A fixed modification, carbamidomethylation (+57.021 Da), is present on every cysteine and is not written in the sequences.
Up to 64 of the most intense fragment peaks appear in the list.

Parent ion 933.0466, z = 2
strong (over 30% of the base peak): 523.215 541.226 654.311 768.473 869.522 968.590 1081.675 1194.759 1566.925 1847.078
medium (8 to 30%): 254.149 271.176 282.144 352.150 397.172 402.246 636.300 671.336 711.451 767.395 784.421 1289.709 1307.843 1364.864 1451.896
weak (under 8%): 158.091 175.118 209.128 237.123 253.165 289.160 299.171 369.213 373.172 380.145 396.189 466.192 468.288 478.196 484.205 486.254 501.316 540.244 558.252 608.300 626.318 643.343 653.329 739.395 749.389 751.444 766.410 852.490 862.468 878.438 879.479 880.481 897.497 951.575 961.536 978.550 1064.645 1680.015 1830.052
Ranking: none found
Observed mass: 1864.079 Da

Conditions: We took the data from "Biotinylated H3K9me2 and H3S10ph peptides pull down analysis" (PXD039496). This sample is of Mus musculus origin. Experimental condition: strain: EGFP-SSC cell line; material: spermatogonial stem cell lysate; treatment: H3K9me2 peptide bait; time: 48 h differentiation co-culture; extract: biotin-streptavidin peptide pull-down, on-bead digest. Cleavage enzyme: trypsin. Run on Orbitrap Fusion Lumos. Charge deconvolution was applied to those fragments whose charge was readable.